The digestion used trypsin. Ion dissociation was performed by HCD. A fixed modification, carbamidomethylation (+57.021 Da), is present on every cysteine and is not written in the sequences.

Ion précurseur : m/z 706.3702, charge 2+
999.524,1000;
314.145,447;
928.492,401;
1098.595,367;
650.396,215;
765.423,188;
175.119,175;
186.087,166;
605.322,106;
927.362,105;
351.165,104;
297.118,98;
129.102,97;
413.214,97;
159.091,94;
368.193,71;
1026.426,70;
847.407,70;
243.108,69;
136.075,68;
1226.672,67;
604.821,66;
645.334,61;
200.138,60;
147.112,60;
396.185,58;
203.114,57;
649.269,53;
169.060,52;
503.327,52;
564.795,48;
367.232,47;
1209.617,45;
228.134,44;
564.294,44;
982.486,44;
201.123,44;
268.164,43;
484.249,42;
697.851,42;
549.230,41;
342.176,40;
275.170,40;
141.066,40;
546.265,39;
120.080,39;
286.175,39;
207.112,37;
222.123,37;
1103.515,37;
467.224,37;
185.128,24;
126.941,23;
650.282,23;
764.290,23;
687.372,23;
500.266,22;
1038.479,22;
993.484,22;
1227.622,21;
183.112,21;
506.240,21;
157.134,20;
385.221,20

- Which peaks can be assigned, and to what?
  y(1)+ +R at 175.119 | y(4)+ +SLK at 503.327 | y(5)+ +F at 650.396 | y(6)+ +D at 765.423 | y(7)+ +Y at 928.492 | y(8)+ +A at 999.524 | y(8)++ at 500.266 | y(9)+ +V at 1098.595 | b(2)+ +AN at 186.087 | b(3)+ +Q at 314.145 | b(4)+ +V at 413.214 | b(5)+ +A at 484.249 | y(10)-NH3+ at 1209.617 | y(10)-H2O++ at 604.821 | y(10)-NH3++ at 605.322 | b(2)-NH3+ at 169.060 | b(3)-NH3+ at 297.118 | b(4)-NH3+ at 396.185 | b(5)-NH3+ at 467.224 | a(4)+ at 385.221 | p-NH3++ at 697.851 | internal SL-H2O at 183.112 | internal QV-CO at 200.138 | internal SL at 201.123 | internal QV at 228.134 | internal NQ at 243.108 | internal NQV at 342.176 | imm F at 120.080 | imm Y at 136.075

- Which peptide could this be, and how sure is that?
  ANQVAYDFSLKR
How sure: 99%

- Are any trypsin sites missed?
  1 found, after K11.

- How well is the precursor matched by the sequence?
  Using the theoretical m/z of 706.3701, one obtains an error of +0.2 ppm.